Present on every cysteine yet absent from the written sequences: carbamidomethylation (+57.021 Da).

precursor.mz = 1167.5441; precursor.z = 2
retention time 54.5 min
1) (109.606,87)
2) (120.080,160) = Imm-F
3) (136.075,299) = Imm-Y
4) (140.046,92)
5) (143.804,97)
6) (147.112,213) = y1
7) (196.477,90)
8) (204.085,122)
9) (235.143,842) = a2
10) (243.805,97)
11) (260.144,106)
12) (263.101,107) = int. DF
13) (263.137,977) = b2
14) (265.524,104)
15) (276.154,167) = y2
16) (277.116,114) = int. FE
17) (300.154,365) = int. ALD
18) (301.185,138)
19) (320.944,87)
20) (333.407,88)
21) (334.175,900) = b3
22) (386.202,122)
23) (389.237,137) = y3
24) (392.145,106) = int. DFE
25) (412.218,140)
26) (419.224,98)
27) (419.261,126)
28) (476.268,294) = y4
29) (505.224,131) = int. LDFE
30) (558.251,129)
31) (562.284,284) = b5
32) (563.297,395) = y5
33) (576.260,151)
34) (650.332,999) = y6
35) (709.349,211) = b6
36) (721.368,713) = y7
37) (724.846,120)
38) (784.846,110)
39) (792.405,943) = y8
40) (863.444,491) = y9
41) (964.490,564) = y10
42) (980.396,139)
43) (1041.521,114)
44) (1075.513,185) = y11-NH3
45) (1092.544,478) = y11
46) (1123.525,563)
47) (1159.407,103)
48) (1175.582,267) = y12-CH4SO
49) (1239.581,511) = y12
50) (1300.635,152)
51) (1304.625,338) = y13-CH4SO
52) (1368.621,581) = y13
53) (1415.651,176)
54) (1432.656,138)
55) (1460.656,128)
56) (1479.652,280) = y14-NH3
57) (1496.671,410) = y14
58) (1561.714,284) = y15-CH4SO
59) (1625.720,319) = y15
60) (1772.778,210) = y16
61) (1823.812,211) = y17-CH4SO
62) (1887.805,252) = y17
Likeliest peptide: YVALDFEQEM(ox)QTAAASSSLEK 99%
Modifications: oxidation on M10
Chemical formula: C100H156N24O38S
Calculated mass: 2333.0733 Da
Matched intensity: 79%
Cleavages seen: 19 of 20
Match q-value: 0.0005
Protein match: Actin, cytoplasmic-like (LOC116301916, A0A6P8IJM9)
Location: 219-239
Precursor neutral mass: 2333.074 Da
Specificity: one end was not made by the enzyme
Residues whose order the peaks leave open: Y1-V2

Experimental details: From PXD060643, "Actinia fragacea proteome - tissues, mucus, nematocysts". The sample originates from Actinia fragacea. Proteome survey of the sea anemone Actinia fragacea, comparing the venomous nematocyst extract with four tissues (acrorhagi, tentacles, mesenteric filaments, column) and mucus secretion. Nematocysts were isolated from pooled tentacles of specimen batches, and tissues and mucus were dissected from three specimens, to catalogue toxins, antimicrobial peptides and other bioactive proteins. Sample conditions: extract: SDT buffer protein extract, trypsin digest. Cleaved with trypsin. For these measurements the instrument was Q Exactive HF.